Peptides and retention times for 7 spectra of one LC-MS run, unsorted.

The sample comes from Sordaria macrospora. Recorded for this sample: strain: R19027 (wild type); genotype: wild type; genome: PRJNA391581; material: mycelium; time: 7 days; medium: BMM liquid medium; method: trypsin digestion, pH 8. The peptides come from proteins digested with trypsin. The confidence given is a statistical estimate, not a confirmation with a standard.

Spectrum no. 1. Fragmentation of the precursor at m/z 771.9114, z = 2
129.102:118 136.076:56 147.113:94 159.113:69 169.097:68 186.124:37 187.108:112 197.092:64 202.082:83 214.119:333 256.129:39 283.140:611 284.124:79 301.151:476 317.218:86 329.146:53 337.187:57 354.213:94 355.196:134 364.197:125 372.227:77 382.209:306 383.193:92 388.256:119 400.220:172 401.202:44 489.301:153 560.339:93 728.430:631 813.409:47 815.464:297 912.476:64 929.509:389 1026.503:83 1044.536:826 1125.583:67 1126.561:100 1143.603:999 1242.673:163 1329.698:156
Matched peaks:
y1+ +K 147.11
y3+ +GL 317.22
y4+ +A 388.26
y5+ +T 489.30
y6+ +A 560.34
y8+ +PA 728.43
y9+ +S 815.46
y10+ +N 929.51
y11+ +D 1044.54
y12+ +V 1143.60
y13+ +V 1242.67
y14+ +S 1329.70
b2+ +VN 214.12
b3+ +S 301.15
b4+ +V 400.22
y1-H2O+ 129.10
y10-NH3+ 912.48
y12-H2O+ 1125.58
b2-NH3+ 197.09
b3-H2O+ 283.14
b3-NH3+ 284.12
b4-H2O+ 382.21
b4-NH3+ 383.19
a2+ 186.12
a4+ 372.23
int(SV-CO) 159.11
int(PA) 169.10
int(SV) 187.11
int(NS) 202.08
int(SPA) 256.13
int(VDN) 329.15
int(SVVD) 401.20
Proposed peptides: {"VNSVVDNSPAATAGLK": "confident"}
tR = 36.2 min

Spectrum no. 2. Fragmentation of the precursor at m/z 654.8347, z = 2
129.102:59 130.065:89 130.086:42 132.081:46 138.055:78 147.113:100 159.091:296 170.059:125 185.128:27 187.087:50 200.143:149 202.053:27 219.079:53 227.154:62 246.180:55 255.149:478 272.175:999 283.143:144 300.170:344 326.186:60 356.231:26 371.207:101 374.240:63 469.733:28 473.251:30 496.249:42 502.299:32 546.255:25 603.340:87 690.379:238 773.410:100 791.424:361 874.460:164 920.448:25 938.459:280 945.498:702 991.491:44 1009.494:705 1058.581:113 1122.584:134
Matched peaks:
y1+ +K 147.11
y2+ +V 246.18
y3+ +Q 374.24
y4+ +Q 502.30
y5+ +T 603.34
y6+ +S 690.38
y7+ +T 791.42
y8+ +M(+15.99) 938.46
y8++ 469.73
y9+ +A 1009.49
y10+ +L 1122.58
b2+ +WL 300.17
b3+ +A 371.21
y1-H2O+ 129.10
y1-NH3+ 130.09
y3-H2O+ 356.23
y7-H2O+ 773.41
y8-CH4SO+ 874.46
y8-H2O+ 920.45
y9-CH4SO+ 945.50
y9-H2O+ 991.49
y9-H2O++ 496.25
y10-CH4SO+ 1058.58
a2+ 272.18
int(LA) 185.13
int(AM(+15.99)) 219.08
imm(W) 159.09
Proposed peptides: {"WLAM(+15.99)TSTQQVK": "confident"}
tR = 27.0 min

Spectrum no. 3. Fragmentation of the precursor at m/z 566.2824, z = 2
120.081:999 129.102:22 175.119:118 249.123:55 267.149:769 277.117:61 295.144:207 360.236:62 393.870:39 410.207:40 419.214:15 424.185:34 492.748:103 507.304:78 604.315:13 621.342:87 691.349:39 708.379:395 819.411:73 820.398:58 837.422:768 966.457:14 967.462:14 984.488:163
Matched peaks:
y1+ +R 175.12
y3+ +GK 360.24
y4+ +F 507.30
y5+ +N 621.34
y6+ +S 708.38
y7+ +E 837.42
y7++ 419.21
y8+ +F 984.49
y8++ 492.75
b2+ +FF 295.14
b3+ +E 424.19
y5-NH3+ 604.32
y6-NH3+ 691.35
y7-H2O+ 819.41
y7-NH3+ 820.40
y7-H2O++ 410.21
y8-NH3+ 967.46
a2+ 267.15
int(FE-CO) 249.12
int(FE) 277.12
imm(F) 120.08
Proposed peptides: {"FFESNFGKR": "confident"}
tR = 24.3 min

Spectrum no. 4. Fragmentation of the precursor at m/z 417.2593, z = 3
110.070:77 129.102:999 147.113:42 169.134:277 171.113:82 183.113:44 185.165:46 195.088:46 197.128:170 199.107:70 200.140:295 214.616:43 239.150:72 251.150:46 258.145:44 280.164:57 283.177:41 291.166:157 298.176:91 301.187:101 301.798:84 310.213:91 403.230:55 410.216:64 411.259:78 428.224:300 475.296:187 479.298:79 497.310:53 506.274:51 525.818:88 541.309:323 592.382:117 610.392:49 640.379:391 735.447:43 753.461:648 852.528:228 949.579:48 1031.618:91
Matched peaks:
y1+ +K 147.11
y3+ +GS 291.17
y4+ +H 428.22
y4++ 214.62
y5+ +L 541.31
y6+ +V 640.38
y7+ +L 753.46
y8+ +V 852.53
y9+ +P 949.58
y9++ 475.30
y10++ +T 525.82
b2+ +AK 200.14
b3+ +T 301.19
b5+ +PV 497.31
b6+ +L 610.39
y1-H2O+ 129.10
y4-H2O+ 410.22
y7-H2O+ 735.45
b2-NH3+ 183.11
b3-H2O+ 283.18
b5-H2O+ 479.30
b6-H2O+ 592.38
precursor-H2O+++ 411.26
int(PV-CO) 169.13
int(TP-CO) 171.11
int(HG) 195.09
int(PV) 197.13
int(TP) 199.11
int(LH) 251.15
int(TPV-H2O) 280.16
int(TPV) 298.18
int(PVL) 310.21
imm(H) 110.07
Proposed peptides: {"AKTPVLVLHGSK": "confident"}
tR = 13.1 min

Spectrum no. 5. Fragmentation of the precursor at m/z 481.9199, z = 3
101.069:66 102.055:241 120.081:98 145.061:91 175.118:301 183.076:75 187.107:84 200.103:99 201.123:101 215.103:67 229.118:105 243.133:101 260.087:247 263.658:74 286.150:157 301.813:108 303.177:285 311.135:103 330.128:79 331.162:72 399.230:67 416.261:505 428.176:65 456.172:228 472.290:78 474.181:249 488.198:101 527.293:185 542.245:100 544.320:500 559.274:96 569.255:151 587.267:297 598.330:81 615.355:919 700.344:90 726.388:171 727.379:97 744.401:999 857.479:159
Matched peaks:
y1+ +R 175.12
y2+ +Q 303.18
y3+ +I 416.26
y4+ +Q 544.32
y5+ +A 615.36
y6+ +E 744.40
y7+ +L 857.48
b2+ +SG 145.06
b3+ +D 260.09
b5+ +VD 474.18
b6+ +L 587.27
b7+ +L 700.34
y2-NH3+ 286.15
y3-NH3+ 399.23
y4-NH3+ 527.29
y5-NH3+ 598.33
y6-H2O+ 726.39
y6-NH3+ 727.38
b5-H2O+ 456.17
b6-H2O+ 569.26
a6+ 559.27
int(DV-CO) 187.11
int(AQ) 200.10
int(DL-CO) 201.12
int(DV) 215.10
int(DL) 229.12
int(LE) 243.13
int(DVD) 330.13
imm(Q) 101.07
imm(E) 102.06
Proposed peptides: {"SGDVDLLEAQIQR": "confident"}
tR = 55.2 min

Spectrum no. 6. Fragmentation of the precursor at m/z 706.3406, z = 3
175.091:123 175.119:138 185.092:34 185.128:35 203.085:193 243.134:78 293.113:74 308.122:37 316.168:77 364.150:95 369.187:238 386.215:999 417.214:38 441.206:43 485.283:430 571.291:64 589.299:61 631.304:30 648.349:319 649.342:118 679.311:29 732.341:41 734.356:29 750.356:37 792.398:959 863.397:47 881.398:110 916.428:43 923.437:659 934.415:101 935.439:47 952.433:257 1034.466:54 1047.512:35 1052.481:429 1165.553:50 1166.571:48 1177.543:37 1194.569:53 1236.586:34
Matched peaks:
y1+ +R 175.12
y3+ +PN 386.22
y4+ +V 485.28
y5+ +Y 648.35
y7+ +SG 792.40
y8+ +M 923.44
y9+ +E 1052.48
y10+ +L 1165.55
y11+ +A 1236.59
b2+ +MA 203.09
b3+ +L 316.17
b4+ +T 417.21
b6+ +TA 589.30
b8+ +YE 881.40
b9+ +A 952.43
b11+ +LE 1194.57
y3-NH3+ 369.19
y9-H2O+ 1034.47
b6-H2O+ 571.29
b7-H2O+ 734.36
b8-H2O+ 863.40
b10-H2O+ 1047.51
a2+ 175.09
a11+ 1166.57
int(AL) 185.13
int(LE) 243.13
int(YE) 293.11
int(SGY) 308.12
int(AYE) 364.15
Proposed peptides: {"MALTTAYEALEMSGYVPNR": "confident"}
tR = 82.0 min

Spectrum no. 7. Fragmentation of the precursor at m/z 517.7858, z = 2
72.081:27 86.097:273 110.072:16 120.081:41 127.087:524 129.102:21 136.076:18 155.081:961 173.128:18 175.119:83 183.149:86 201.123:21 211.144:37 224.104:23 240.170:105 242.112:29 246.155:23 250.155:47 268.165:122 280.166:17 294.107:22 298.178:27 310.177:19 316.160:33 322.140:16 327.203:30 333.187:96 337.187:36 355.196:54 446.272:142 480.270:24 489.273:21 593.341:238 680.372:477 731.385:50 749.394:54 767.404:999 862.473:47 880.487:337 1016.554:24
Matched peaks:
y1+ +R 175.12
y2+ +A 246.16
y3+ +S 333.19
y4+ +L 446.27
y5+ +F 593.34
y6+ +S 680.37
y7+ +S 767.40
y8+ +L 880.49
y9++ +P 489.27
b2+ +GP 155.08
b3+ +L 268.17
b4+ +S 355.20
y3-NH3+ 316.16
y7-H2O+ 749.39
y8-H2O+ 862.47
y9-H2O++ 480.27
b3-H2O+ 250.16
b4-H2O+ 337.19
a2+ 127.09
a3+ 240.17
a4+ 327.20
int(LS-CO) 173.13
int(PL-CO) 183.15
int(LS) 201.12
int(PL) 211.14
int(PLS-H2O) 280.17
int(PLS) 298.18
int(SSF) 322.14
imm(L/I) 86.10
imm(F) 120.08
Proposed peptides: {"GPLSSFLSAR": "confident"}
tR = 53.4 min